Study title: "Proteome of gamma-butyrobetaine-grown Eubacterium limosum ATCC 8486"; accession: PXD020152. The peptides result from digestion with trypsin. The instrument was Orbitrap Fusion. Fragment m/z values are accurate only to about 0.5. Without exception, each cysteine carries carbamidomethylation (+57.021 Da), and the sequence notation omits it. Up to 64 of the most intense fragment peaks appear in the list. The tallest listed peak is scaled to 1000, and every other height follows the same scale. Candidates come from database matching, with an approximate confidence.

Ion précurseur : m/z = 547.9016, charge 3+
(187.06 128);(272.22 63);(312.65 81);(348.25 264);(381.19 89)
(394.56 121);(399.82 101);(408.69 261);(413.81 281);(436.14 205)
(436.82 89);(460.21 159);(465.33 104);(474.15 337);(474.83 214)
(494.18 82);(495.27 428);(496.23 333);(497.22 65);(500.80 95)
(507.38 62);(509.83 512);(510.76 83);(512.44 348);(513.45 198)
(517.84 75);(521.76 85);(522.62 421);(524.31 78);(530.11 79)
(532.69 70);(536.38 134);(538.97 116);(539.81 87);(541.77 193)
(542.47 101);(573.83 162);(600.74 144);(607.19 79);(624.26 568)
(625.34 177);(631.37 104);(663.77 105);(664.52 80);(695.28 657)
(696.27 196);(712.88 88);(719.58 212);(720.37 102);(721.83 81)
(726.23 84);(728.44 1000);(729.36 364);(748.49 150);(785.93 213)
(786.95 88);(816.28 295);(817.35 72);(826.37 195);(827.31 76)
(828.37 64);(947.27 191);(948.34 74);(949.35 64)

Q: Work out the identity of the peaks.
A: y12++ at 728.44, y6+ at 695.28, y5+ at 624.26, b9++ at 509.83, b8++ at 474.15, y4+ at 496.23, b7+ at 816.28, y7++ at 413.81, y6++ at 348.25, b7++ at 408.69, y13++ at 785.93, y6+ M+1 at 696.27, y7+ at 826.37, b8+ at 947.27, y5+ M+1 at 625.34, b10++ at 573.83, b13++ at 748.49, b2+ at 187.06, y11++ at 663.77, b8-H2O++ at 465.33, b11++ at 631.37, b7-H2O++ or y10+++ at 399.82, b9-H2O++ at 500.80, y3+ at 381.19, b12++ at 712.88, y5++ at 312.65, y5-NH3+ at 607.19, y13+++ at 524.31, y7+ M+1 at 827.31, b8+ M+1 at 948.34, b7+ M+1 at 817.35, y4+ M+1 at 497.22

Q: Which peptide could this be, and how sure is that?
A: ADEEHYAMAQDYAK [confident, 99%]

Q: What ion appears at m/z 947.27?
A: Identity of m/z 947.27: b8+ - the first 8 residues (ADEEHYAM), charge 1+.

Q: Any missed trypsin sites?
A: There are none.